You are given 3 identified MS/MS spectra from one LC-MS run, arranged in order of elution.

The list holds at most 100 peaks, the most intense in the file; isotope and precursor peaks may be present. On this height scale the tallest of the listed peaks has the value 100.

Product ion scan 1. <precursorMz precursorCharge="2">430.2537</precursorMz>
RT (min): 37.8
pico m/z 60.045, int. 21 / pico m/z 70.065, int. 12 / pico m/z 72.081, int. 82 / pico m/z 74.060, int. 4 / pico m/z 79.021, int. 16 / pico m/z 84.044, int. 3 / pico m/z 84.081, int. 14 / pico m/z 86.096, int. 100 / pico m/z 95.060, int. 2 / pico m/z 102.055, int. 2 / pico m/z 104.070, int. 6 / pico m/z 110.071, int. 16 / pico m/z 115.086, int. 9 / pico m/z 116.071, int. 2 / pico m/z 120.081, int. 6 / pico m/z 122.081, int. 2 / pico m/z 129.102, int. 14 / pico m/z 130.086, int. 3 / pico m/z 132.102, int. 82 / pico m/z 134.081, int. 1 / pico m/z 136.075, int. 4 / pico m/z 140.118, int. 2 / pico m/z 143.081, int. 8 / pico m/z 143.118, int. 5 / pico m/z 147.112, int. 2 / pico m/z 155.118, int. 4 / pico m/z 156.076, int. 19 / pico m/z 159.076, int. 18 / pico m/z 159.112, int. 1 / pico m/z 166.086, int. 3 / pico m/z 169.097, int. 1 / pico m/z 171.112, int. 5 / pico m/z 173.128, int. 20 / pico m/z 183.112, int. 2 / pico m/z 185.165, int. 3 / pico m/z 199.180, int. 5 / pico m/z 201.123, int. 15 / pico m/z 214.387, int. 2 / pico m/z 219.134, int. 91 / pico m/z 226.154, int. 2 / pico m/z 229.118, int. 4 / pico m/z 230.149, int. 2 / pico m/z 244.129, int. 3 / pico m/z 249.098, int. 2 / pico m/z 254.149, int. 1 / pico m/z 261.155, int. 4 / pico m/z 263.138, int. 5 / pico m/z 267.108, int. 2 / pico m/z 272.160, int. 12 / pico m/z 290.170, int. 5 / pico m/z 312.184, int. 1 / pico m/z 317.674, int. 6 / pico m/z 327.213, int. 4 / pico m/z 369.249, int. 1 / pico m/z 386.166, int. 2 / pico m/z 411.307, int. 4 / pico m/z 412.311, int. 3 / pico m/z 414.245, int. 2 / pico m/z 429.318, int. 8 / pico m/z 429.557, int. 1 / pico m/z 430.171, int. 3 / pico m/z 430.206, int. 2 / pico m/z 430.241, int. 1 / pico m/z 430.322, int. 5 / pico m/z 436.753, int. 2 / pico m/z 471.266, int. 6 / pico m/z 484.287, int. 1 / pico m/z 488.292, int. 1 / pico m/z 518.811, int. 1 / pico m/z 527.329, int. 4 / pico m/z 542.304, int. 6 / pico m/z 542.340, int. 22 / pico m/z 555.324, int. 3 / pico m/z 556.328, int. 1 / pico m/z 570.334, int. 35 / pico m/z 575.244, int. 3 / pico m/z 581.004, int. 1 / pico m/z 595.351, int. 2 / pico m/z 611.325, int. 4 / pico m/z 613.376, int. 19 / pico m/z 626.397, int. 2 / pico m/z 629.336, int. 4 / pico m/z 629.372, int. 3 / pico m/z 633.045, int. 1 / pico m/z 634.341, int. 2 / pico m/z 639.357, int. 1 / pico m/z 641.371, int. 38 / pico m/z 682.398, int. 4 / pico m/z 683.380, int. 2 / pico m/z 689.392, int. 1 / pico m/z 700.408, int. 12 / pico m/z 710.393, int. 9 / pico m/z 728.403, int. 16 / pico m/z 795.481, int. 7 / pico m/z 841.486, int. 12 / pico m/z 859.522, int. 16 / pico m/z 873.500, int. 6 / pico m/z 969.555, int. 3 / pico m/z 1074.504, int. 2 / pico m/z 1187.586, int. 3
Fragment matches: 60.045 immonium S | 72.081 immonium V | 86.096 immonium L/I | 132.102 y1 | 143.118 a2 | 159.076 internal AS | 171.112 b2 | 201.123 y2-H2O | 219.134 y2 | 244.129 internal SGV | 272.160 y3-H2O | 290.170 y3 | 312.184 b7-H2O^2 | 327.213 b3 | 414.245 b4 | 471.266 b5 | 542.340 a6 | 570.334 b6 | 613.376 a7 | 641.371 b7 | 689.392 y7 | 700.408 a8 | 710.393 b8-H2O | 728.403 b8
What it could be:
#1 VARSGVASL	99%
Theoretical neutral mass: 858.4923 Da

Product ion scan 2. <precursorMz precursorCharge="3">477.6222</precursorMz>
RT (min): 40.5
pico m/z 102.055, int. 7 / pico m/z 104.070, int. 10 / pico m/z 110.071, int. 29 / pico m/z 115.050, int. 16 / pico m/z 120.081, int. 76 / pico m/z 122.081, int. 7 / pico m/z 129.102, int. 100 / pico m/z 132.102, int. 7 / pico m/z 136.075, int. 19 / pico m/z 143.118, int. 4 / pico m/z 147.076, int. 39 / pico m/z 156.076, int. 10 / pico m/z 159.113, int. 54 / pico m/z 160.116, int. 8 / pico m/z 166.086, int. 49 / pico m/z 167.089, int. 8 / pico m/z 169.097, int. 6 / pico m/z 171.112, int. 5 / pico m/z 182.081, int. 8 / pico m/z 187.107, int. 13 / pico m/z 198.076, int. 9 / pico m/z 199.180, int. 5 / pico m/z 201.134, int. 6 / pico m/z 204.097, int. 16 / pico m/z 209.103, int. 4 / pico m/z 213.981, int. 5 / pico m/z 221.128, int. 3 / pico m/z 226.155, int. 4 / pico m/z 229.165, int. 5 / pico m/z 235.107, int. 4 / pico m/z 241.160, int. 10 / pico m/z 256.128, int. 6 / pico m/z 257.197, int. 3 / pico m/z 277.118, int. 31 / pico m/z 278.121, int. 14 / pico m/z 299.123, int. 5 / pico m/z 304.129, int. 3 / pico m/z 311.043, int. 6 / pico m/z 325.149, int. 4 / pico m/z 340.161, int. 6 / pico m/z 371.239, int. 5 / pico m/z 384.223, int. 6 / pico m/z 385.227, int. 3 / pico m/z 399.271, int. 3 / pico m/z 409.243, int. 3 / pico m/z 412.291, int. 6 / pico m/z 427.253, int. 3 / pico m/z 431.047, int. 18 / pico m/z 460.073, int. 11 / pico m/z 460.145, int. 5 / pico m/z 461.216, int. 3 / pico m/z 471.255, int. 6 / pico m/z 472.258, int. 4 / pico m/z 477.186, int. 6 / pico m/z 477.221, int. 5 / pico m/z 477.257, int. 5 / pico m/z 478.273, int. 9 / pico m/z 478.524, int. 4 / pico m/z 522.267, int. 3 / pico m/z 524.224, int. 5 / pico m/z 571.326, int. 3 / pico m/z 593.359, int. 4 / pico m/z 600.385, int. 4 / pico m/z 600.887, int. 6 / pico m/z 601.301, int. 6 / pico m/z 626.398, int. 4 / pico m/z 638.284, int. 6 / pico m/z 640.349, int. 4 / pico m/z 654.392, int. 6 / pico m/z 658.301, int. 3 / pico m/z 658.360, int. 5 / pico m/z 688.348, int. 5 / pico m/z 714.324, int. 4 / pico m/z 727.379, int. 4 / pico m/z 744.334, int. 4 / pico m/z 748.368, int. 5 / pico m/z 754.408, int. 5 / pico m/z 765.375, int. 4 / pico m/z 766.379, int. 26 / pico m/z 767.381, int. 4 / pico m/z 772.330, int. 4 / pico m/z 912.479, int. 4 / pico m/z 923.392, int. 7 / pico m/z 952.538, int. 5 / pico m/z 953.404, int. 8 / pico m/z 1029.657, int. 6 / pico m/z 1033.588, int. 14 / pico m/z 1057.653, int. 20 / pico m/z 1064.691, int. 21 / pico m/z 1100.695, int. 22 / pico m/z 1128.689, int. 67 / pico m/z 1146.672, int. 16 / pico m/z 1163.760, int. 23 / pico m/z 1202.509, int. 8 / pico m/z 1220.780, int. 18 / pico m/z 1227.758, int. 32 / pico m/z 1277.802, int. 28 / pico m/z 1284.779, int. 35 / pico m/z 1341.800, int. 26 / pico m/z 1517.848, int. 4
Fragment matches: 129.102 b2^2 | 147.076 y2 | 204.097 y3 | 257.197 b2 | 399.271 b7^2 | 1029.657 a9 | 1057.653 b9 | 1064.691 b10-CH4SO | 1100.695 a10 | 1128.689 b10 | 1163.760 b11-CH4SO | 1220.780 b12-CH4SO | 1227.758 b11 | 1277.802 b13-CH4SO | 1284.779 b12 | 1341.800 b13
What it could be:
#1 KKLTGRLM[+15.9949]LAVGGA	99%
Theoretical neutral mass: 1429.8439 Da

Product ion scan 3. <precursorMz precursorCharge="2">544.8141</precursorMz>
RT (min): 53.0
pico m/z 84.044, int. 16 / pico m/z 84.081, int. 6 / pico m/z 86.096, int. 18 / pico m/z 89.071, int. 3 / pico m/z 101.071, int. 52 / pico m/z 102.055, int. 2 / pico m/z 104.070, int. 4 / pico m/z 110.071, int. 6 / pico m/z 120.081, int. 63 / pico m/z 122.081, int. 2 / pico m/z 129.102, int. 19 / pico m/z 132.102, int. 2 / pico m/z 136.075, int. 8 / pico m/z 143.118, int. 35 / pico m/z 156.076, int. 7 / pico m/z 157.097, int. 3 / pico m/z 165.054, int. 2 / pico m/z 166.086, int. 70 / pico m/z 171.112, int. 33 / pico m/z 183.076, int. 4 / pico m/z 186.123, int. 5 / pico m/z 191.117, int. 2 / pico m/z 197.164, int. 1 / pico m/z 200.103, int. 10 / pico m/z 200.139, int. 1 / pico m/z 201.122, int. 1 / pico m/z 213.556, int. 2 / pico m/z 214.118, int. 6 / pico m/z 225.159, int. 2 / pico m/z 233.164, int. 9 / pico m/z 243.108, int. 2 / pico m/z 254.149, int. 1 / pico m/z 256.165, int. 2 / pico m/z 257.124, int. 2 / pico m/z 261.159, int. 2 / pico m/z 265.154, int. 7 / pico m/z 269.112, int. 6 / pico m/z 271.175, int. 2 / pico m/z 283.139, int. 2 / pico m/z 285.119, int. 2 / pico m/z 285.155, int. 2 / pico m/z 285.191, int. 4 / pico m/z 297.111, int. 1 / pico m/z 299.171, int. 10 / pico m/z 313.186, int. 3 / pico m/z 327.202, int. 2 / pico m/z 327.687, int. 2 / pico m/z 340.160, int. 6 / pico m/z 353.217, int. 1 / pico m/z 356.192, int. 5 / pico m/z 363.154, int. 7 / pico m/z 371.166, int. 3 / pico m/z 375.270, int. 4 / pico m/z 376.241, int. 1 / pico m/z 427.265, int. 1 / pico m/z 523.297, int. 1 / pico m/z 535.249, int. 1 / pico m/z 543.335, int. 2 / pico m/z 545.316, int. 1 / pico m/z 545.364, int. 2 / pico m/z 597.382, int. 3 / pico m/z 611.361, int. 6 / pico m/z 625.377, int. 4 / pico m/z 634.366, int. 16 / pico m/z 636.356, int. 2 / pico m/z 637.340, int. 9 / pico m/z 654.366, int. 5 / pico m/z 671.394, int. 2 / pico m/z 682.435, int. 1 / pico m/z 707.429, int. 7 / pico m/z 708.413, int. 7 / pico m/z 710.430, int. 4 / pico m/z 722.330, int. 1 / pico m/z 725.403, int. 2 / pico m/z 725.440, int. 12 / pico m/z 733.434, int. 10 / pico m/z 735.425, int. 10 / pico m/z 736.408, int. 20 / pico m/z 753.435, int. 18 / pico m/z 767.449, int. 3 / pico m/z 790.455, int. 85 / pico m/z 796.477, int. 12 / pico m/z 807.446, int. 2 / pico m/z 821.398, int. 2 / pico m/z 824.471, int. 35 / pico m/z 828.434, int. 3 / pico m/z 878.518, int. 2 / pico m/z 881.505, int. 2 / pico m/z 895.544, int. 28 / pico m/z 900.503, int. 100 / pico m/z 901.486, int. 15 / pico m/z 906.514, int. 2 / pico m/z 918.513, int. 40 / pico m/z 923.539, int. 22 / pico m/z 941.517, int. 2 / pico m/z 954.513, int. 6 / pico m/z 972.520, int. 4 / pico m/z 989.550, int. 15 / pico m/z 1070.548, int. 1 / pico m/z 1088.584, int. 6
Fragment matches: 84.044 immonium Q-NH3 | 101.071 immonium Q | 120.081 immonium F | 129.102 internal GV-CO | 143.118 a2 | 157.097 internal GV | 166.086 y1 | 171.112 b2 | 200.103 internal AQ | 214.118 internal VGG | 257.124 internal AQG | 265.154 y2 | 271.175 a3 | 285.155 internal QGV | 299.171 b3 | 313.186 internal VGGV | 356.192 b4 | 611.361 b6 | 634.366 y6 | 682.435 a7 | 710.430 b7 | 733.434 y7 | 767.449 b8 | 790.455 y8 | 796.477 a9 | 807.446 b9-NH3 | 824.471 b9 | 895.544 a10 | 901.486 y9-NH3 | 906.514 b10-NH3 | 918.513 y9 | 923.539 b10 | 972.520 y10-NH3 | 989.550 y10
What it could be:
#1 VAQGVRVGGVF	99%
Theoretical neutral mass: 1087.6138 Da

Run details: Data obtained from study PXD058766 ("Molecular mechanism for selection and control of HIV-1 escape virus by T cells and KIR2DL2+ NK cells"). The study's record names Homo sapiens and Human immunodeficiency virus 1. HLA class I-peptide complexes immunoprecipitated with W6/32 from infected cells, acid-eluted, RP-HPLC pre-fractionated into odd/even pools; nanoLC C18 60 min gradient, Q Exactive HF-X DDA, HCD. Experimental condition: strain: CD4.221-C*12:02; material: B lymphoblastoid cells; treatment: HIV-1 NL4-3 infection; genotype: virus wild type; time: 3 days post infection; extract: HLA class I peptides (W6/32 immunoprecipitation); fraction: odd fraction pool. Data were acquired on peptides that had not been treated with a protease.